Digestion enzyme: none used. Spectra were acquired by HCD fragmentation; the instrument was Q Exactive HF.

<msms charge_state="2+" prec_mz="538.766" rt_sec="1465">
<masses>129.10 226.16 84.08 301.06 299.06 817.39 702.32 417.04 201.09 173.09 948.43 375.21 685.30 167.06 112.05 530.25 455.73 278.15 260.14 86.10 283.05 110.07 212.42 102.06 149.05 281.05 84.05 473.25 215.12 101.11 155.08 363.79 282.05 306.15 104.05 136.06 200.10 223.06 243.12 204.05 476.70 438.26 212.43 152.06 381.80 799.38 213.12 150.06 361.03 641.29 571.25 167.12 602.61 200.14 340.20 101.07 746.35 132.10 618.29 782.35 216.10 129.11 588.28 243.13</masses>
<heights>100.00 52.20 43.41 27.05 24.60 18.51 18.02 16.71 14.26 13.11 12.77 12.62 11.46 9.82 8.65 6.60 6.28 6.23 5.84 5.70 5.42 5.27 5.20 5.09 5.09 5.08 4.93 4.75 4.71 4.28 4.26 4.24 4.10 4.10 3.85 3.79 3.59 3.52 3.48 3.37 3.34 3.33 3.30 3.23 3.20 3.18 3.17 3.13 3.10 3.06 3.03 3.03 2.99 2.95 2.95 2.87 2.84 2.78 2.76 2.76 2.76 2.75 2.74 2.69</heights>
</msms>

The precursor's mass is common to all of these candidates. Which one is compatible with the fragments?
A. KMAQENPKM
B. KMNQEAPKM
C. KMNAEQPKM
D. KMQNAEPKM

KMAQENPKM, option A.

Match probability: 99%
Labelled peaks:
84.05	immonium E-18
84.08	immonium K-17
101.07	immonium Q
101.11	a1
102.06	immonium E
104.05	immonium M
150.06	y1
243.12	b2-17
260.14	b2
278.15	y2
340.20	int NPK
375.21	y3
455.73	b8-17^2
530.25	parent-17^2
571.25	b5-17
588.28	b5
618.29	y5
685.30	b6-17
702.32	b6
746.35	y6
782.35	b7-17
799.38	b7
817.39	y7
948.43	y8